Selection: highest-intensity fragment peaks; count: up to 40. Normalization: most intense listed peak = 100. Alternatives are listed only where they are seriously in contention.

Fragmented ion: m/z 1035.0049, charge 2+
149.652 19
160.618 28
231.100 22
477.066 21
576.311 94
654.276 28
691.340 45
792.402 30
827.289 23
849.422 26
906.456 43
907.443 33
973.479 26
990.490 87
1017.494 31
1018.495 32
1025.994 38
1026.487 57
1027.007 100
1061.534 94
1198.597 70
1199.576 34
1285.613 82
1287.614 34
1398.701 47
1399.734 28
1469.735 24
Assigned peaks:
- y5, 576.31
- y6, 691.34
- y8, 990.49
- y9, 1061.53
- y10, 1198.60
- y11, 1285.61
- y12, 1398.70
- y13, 1469.74
- y14(2+), 792.40
- y15(2+), 849.42
- y8-NH3, 973.48
- b6-NH3, 654.28
- a2, 231.10
- prec-H2O(2+), 1025.99
- prec-NH3(2+), 1026.49
Sequences that fit:
1. EEINNALSHAWIDNSSLR (secure)
PTMs: none; Calculated monoisotopic mass: 2067.9974 Da; Precursor error: -1.0 ppm; Explained intensity: 64%; Protein: 2-methylcitrate dehydratase (prpD, A0ABM5LYS3); Organism: Bacillus atrophaeus; Residues whose order the peaks leave open: E1-I3, W11-I12, N14-R18

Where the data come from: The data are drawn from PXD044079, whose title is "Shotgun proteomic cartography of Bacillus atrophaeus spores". organism=Bacillus atrophaeus ATCC 9372. Recorded for this sample: strain: ATCC 9372; material: spores; extract: SDS-PAGE single band, trypsin digest. The peptides come from proteins digested with trypsin. The peptides were measured on Q Exactive HF.